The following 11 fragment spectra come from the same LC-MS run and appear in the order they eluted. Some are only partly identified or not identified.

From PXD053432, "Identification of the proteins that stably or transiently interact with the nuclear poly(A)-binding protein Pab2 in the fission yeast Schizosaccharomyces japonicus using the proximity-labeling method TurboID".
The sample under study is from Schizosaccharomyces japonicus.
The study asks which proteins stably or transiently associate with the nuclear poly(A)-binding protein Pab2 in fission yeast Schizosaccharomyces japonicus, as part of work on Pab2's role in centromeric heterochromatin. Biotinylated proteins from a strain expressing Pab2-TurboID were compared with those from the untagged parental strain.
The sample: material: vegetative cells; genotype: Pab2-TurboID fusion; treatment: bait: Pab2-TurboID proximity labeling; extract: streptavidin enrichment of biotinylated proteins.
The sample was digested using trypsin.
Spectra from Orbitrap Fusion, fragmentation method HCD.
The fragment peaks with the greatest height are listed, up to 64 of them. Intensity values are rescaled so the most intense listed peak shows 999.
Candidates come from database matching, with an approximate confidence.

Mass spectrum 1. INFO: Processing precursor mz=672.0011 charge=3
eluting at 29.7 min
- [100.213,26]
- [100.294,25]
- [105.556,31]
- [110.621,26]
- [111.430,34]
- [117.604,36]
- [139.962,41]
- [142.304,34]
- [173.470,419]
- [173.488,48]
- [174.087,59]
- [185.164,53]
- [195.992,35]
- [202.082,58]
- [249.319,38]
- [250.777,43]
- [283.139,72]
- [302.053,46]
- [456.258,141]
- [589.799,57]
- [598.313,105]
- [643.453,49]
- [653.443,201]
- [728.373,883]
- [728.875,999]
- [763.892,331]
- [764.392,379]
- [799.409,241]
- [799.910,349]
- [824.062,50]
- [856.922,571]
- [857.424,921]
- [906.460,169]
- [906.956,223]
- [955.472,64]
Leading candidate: NSVDAAPYPPYRPEPSPR picked at isotope +1
Certainty: 90%
Matched peaks:
  174.087 a2
  202.082 b2
  283.139 b3-18
  456.258 y4
  589.799 y10-17^2+
  598.313 y10^2+
  728.373 y12^2+
  728.875 y12^2+ iso1
  763.892 y13^2+
  764.392 y13^2+ iso1
  799.409 y14^2+
  799.910 y14^2+ iso1
  856.922 y15^2+
  857.424 y15^2+ iso1
  906.460 y16^2+
  906.956 y16^2+ iso1

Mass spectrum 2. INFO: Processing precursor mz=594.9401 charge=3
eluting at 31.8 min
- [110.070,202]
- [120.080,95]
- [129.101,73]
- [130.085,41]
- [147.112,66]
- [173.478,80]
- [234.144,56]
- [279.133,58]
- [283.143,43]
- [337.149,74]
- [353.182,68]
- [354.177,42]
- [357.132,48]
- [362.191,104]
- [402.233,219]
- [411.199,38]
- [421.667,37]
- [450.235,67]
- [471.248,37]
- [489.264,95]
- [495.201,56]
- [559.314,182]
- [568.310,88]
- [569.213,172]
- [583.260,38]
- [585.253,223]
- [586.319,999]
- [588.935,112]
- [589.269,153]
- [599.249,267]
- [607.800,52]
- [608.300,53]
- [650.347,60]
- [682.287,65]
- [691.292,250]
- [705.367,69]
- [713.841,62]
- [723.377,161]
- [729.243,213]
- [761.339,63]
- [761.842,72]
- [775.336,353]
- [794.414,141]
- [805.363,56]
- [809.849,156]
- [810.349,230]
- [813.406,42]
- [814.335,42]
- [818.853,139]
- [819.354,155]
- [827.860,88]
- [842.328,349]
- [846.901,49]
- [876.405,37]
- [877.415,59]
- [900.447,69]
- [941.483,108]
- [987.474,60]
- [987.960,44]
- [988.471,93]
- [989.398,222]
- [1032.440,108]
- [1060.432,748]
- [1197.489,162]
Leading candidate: C(pyrocam)GRPDC(cam)IFAHPSPASK
Certainty: 70%
Matched peaks:
  110.070 immonium H
  120.080 immonium F
  129.101 y1-18
  130.085 y1-17
  147.112 y1
  234.144 y2
  353.182 int PSPA
  357.132 b3
  362.191 y7^2+
  402.233 y4
  421.667 b7^2+
  471.248 y9^2+
  489.264 y5
  495.201 b8^2+
  568.310 y6-18
  569.213 b5
  586.319 y6
  588.935 precursor-18^3+
  589.269 precursor-17^3+
  599.249 b10^2+
  607.800 y11^2+
  608.300 y11^2+ iso1
  682.287 b12-18^2+
  691.292 b12^2+
  705.367 y7-18
  713.841 y13^2+
  723.377 y7
  729.243 b6
  775.336 b14^2+
  794.414 y8
  809.849 b15-18^2+
  810.349 b15-18^2+ iso1
  814.335 a7
  818.853 b15^2+
  819.354 b15^2+ iso1
  842.328 b7
  941.483 y9
  989.398 b8
  1032.440 a9
  1060.432 b9
  1197.489 b10

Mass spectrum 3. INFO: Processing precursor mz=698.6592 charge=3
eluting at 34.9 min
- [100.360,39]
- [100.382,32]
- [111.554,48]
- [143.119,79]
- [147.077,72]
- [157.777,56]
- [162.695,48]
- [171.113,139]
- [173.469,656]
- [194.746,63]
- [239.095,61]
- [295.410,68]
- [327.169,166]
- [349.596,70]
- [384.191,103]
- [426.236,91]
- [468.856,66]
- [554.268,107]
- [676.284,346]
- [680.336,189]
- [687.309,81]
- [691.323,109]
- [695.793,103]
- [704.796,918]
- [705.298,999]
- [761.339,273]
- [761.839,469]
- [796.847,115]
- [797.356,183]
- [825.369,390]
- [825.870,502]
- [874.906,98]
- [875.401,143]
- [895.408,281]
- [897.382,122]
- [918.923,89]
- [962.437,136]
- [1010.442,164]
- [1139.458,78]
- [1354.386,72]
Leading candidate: VASSVGAIGPDEDGFHEYSR picked at isotope +1
Certainty: 99%
Matched peaks:
  143.119 a2
  171.113 b2
  327.169 b4-18
  426.236 b5-18
  554.268 y4
  676.284 y11^2+
  691.323 y5
  695.793 y12-18^2+
  704.796 y12^2+
  705.298 y12^2+ iso1
  761.339 y13^2+
  761.839 y13^2+ iso1
  796.847 y14^2+
  825.369 y15^2+
  825.870 b17-18^2+
  874.906 y16^2+
  875.401 y16^2+ iso1
  895.408 y7
  1010.442 y8
  1139.458 y9

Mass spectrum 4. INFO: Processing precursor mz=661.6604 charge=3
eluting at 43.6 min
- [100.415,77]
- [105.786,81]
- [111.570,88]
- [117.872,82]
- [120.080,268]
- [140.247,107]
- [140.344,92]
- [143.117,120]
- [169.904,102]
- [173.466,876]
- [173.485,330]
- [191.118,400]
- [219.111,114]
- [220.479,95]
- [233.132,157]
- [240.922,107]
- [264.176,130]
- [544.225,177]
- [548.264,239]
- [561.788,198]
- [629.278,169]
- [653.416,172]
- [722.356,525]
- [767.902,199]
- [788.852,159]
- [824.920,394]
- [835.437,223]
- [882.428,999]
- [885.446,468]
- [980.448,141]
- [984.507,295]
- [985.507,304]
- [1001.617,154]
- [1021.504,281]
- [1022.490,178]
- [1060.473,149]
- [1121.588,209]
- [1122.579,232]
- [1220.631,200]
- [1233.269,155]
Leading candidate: AFDDAEIVHVEGDVNPVR picked at isotope +1
Certainty: 85%
Matched peaks:
  120.080 immonium F
  191.118 a2
  219.111 b2
  824.920 y15^2+
  882.428 y16^2+
  885.446 y8
  980.448 b9-18
  984.507 y9
  985.507 y9 iso1
  1121.588 y10
  1220.631 y11

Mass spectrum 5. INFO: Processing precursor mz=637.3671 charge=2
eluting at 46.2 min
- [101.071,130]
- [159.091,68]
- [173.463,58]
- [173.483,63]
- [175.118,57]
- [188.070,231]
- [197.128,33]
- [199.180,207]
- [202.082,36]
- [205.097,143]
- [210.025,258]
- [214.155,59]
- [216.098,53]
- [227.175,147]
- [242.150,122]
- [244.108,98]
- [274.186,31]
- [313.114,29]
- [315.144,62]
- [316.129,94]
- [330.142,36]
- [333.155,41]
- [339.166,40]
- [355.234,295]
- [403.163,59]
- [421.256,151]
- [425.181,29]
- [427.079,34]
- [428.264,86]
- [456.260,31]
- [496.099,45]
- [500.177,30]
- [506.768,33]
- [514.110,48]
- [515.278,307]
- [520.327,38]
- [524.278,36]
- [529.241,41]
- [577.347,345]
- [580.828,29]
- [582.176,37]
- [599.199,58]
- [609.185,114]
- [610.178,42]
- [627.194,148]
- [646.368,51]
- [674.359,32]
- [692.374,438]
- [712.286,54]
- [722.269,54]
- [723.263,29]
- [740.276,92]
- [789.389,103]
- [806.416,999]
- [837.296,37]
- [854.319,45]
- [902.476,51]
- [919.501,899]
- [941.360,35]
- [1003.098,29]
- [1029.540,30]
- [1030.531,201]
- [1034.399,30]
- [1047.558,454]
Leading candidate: LLQINN(deam)GVFVR
Certainty: 99%
Matched peaks:
  101.071 immonium Q
  175.118 y1
  199.180 a2
  214.155 int LQ-28
  227.175 b2
  242.150 int LQ
  274.186 y2
  355.234 b3
  421.256 y3
  520.327 y4
  524.278 y9^2+
  577.347 y5
  580.828 y10^2+
  692.374 y6
  789.389 y7-17
  806.416 y7
  902.476 y8-17
  919.501 y8
  1030.531 y9-17
  1047.558 y9

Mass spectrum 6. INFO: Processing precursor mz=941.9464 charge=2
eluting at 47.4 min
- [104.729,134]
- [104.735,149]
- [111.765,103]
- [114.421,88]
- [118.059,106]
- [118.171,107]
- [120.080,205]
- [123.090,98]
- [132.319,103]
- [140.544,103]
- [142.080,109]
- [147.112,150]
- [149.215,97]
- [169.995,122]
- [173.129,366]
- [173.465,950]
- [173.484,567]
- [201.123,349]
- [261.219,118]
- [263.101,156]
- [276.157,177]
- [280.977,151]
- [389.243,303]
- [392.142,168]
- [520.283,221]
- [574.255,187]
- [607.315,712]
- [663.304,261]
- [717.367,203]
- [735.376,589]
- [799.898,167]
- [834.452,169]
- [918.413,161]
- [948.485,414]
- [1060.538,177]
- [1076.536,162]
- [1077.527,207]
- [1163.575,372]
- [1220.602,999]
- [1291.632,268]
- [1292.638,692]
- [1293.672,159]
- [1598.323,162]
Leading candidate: SLFDEAGSQNVQSMIEK
Certainty: 99%
Matched peaks:
  120.080 immonium F
  147.112 y1
  173.129 a2
  201.123 b2
  276.157 y2
  389.243 y3
  520.283 y4
  574.255 b5-18
  607.315 y5
  663.304 b6
  717.367 y6-18
  735.376 y6
  834.452 y7
  948.485 y8
  1076.536 y9
  1163.575 y10
  1220.602 y11
  1291.632 y12

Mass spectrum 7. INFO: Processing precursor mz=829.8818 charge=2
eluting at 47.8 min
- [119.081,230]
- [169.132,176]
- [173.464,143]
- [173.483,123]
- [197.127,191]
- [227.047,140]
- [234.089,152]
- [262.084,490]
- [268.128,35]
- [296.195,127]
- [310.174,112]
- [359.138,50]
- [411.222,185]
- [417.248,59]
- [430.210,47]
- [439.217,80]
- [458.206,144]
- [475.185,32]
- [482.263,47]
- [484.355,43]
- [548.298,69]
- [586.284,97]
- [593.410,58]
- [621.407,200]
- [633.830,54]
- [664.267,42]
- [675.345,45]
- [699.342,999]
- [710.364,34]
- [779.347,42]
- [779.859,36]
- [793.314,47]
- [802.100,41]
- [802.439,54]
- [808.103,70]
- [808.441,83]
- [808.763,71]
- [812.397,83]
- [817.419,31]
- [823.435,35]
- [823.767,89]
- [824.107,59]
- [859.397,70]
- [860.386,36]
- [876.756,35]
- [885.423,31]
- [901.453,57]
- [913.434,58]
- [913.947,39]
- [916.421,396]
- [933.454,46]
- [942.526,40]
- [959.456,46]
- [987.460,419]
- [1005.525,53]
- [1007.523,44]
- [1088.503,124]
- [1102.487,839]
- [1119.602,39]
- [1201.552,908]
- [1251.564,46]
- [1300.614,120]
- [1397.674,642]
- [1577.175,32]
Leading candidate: TC(cam)PVVDAGC(cam)LFEYK
Certainty: 99%
Matched peaks:
  169.132 int PV-28
  197.127 int PV
  234.089 a2
  262.084 b2
  296.195 int PVV
  310.174 y2
  359.138 b3
  411.222 int PVVD
  430.210 a4
  439.217 y3
  458.206 b4
  482.263 int PVVDA
  586.284 y4
  699.342 y12^2+
  779.347 y13^2+
  859.397 y6
  916.421 y7
  987.460 y8
  1102.487 y9
  1201.552 y10
  1300.614 y11
  1397.674 y12

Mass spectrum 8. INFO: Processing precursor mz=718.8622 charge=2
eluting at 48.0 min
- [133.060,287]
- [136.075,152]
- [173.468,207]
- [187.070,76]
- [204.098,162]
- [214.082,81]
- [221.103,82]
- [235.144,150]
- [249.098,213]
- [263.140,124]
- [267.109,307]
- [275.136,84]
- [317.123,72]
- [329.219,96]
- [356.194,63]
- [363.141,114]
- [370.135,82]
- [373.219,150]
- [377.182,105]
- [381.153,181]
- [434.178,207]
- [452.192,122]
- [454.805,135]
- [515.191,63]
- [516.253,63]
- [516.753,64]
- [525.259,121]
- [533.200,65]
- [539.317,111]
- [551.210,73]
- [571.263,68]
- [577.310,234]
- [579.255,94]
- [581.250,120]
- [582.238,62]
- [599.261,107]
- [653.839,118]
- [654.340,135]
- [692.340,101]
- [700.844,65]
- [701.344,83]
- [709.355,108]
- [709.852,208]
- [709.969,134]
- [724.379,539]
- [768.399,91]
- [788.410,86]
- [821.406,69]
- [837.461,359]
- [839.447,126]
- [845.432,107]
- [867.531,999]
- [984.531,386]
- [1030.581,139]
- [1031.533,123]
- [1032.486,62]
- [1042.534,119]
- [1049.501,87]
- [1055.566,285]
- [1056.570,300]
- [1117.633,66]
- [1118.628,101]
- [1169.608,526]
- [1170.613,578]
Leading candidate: EHNAFIFGFPTR picked at isotope +1
Certainty: 99%
Matched peaks:
  249.098 b2-18
  267.109 b2
  356.194 y3-17
  363.141 b3-18
  373.219 y3
  381.153 b3
  434.178 b4-18
  452.192 b4
  571.263 a5
  577.310 y5
  581.250 b5-18
  582.238 b5-17
  599.261 b5
  653.839 y11^2+
  654.340 y11^2+ iso1
  709.355 precursor-18^2+
  709.852 precursor-17^2+
  724.379 y6
  837.461 y7
  984.531 y8
  1055.566 y9
  1056.570 y9 iso1
  1169.608 y10
  1170.613 y10 iso1

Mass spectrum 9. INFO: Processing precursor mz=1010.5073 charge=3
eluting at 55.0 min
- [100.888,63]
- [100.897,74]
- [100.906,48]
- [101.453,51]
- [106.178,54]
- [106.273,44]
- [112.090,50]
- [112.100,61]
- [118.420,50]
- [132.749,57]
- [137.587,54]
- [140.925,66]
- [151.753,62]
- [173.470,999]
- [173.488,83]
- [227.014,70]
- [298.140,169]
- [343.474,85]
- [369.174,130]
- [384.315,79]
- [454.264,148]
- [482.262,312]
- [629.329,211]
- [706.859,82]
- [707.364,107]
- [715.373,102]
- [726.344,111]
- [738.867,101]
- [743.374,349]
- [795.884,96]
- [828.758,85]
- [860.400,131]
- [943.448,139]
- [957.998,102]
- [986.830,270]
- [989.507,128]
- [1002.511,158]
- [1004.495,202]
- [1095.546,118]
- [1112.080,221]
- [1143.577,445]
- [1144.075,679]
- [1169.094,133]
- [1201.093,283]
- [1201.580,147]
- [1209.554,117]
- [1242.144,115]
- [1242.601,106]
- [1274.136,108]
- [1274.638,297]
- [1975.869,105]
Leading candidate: APEALFNPSVLGLENPGIHEATYNSIM(ox)K picked at isotope +1
Certainty: 90%
Matched peaks:
  298.140 b3
  369.174 b4
  454.264 a5
  482.262 b5
  629.329 b6
  706.859 y13-64^2+
  707.364 y13-64^2+ iso1
  726.344 b7-17
  738.867 y13^2+
  743.374 b7
  795.884 y14^2+
  860.400 y15^2+
  943.448 y8
  1004.495 precursor-17^3+
  1143.577 y21^2+
  1144.075 y21^2+ iso1
  1209.554 y10
  1274.136 y23^2+
  1274.638 y23^2+ iso1

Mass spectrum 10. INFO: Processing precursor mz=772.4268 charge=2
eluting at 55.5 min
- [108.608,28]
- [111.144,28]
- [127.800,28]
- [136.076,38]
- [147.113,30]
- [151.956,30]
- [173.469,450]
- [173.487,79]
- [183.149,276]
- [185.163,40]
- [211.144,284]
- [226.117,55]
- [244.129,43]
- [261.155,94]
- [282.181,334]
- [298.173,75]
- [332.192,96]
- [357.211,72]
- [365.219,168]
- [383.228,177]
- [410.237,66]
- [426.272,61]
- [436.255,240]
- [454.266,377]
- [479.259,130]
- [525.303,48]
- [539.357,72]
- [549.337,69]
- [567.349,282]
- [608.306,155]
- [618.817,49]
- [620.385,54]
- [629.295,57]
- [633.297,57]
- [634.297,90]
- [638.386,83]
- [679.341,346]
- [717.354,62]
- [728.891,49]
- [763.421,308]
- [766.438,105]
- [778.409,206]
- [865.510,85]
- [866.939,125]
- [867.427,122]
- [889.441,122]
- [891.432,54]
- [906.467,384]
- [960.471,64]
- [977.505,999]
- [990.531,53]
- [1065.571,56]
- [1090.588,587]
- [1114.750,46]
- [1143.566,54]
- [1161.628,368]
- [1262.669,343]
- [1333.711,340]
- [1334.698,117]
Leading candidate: PLATAIAQVAEFANK
Certainty: 99%
Matched peaks:
  147.113 y1
  183.149 a2
  211.144 b2
  244.129 y2-17
  261.155 y2
  282.181 b3
  332.192 y3
  357.211 int LATA
  365.219 b4-18
  383.228 b4
  426.272 a5
  436.255 b5-18
  454.266 b5
  479.259 y4
  539.357 a6
  549.337 b6-18
  567.349 b6
  608.306 y5
  638.386 b7
  679.341 y6
  763.421 precursor-18^2+
  766.438 b8
  778.409 y7
  865.510 b9
  889.441 y8-17
  906.467 y8
  960.471 y9-17
  977.505 y9
  1090.588 y10
  1161.628 y11
  1262.669 y12
  1333.711 y13

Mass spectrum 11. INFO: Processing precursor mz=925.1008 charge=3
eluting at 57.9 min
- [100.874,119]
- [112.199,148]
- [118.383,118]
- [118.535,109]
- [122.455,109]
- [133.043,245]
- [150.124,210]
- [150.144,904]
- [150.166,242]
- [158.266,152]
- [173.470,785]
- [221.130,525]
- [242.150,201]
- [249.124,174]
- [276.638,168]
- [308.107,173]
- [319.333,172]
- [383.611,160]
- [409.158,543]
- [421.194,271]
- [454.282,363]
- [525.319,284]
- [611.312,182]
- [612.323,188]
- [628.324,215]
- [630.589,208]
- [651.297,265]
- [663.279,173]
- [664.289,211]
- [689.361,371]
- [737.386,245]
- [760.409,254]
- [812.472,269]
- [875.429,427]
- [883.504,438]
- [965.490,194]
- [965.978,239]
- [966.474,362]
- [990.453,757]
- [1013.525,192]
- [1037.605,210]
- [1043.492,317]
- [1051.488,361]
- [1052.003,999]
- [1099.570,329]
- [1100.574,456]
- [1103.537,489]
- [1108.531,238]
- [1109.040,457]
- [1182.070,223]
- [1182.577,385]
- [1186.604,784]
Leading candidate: TFC(cam)FLGDGC(cam)LQEGVSSEASSLAGHLK picked at isotope +3
Certainty: 80%
Other candidates: TFC(cam)FLGDGC(cam)LQ(deam)EGVSSEASSLAGHLK picked at isotope +2 (prob. 10%)
Matched peaks under the best match:
  133.043 immonium C(cam)
  221.130 a2
  242.150 int LAG
  249.124 b2
  409.158 b3
  421.194 int C(cam)FL
  454.282 y4
  525.319 y5
  651.297 b5-18
  812.472 y8
  883.504 y9
  1051.488 y21^2+
  1099.570 y11
  1100.574 y11 iso1
  1186.604 y12